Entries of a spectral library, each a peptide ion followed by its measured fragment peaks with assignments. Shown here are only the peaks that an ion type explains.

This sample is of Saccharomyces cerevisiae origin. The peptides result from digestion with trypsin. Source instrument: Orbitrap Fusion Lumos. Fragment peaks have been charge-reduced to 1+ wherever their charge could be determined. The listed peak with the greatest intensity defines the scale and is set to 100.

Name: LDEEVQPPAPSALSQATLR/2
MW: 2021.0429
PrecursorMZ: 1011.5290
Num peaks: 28
201.12 1 a2
228.13 1 internal-VQ
229.12 3 b2
245.08 2 internal-DE
259.09 2 internal-EE
266.15 2 internal-PPA
340.15 1 b3-H2O
357.18 1 internal-EVQ
358.16 4 b3
374.12 5 internal-DEE
473.19 2 internal-DEEV
487.20 5 b4
522.30 3 y10^2+
558.28 1 a5
586.27 2 b5
606.34 1 y12^2+
675.38 1 y6
709.89 2 y14-H2O^2+
714.33 1 b6
788.46 1 y7
1043.59 13 y10
1114.62 3 y11
1211.67 13 y12
1290.72 2 y13-H2O
1291.70 2 y13-NH3
1308.73 100 y13
1419.76 4 y14-NH3
1436.79 7 y14
Probability correct: 0.99

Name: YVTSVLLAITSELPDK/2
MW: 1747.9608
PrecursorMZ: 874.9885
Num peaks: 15
215.14 15 internal-IT
235.14 47 a2
263.14 38 b2
359.19 80 y3
364.18 21 b3
472.28 23 y4
532.28 20 b5-H2O
688.35 27 y6
789.40 30 y7
902.48 40 y8
973.52 84 y9
1086.60 64 y10
1199.69 100 y11
1385.79 35 y13
1486.83 45 y14
Probability correct: 0.99